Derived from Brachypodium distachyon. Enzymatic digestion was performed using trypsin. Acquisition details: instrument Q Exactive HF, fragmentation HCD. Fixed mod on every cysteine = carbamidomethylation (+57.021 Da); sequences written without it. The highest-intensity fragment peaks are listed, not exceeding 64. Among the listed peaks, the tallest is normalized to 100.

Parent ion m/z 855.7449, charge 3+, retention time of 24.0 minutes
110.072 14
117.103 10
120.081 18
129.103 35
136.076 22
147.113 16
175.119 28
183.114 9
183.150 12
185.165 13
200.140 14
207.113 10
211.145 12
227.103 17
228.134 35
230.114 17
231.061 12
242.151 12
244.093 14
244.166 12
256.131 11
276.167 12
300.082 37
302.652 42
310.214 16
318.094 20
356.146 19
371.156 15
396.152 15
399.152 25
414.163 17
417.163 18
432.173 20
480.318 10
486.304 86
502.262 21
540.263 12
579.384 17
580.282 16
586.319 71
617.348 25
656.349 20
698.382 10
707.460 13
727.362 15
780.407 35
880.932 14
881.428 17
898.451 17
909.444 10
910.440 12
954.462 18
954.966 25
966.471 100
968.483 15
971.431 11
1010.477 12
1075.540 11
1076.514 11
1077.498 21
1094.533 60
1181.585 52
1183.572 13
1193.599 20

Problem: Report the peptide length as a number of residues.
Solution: Residue count: 24.

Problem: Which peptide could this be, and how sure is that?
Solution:
1) AGDSTPEELATATQVQGEYMPITR (prob. 0.99)

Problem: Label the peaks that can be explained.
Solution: y(1) (175.119), y(2) (276.167), y(4) (486.304), y(5) (617.348), y(6) (780.407), y(7) (909.444), y(8) (966.471), y(9) (1094.533), y(10) (1193.599), b(3) (244.093), b(5) (432.173), b(10) (971.431), y(9)-H2O (1076.514), y(9)-NH3 (1077.498), b(5)-H2O (414.163), PEE internal (356.146), PEELA internal (540.263), imm. Y (136.076), y(7) isotope (910.440)

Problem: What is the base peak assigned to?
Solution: The peak at m/z 966.471 is y(8): the last 8 residues (GEYMPITR), charge 1+.

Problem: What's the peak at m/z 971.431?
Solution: m/z 971.431 is due to b(10), that is, the first 10 residues (AGDSTPEELA), charge 1+.

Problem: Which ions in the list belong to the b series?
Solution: b3, b5 and b10.

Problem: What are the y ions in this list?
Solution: y1, y2, y4, y5, y6, y7, y8, y9 and y10.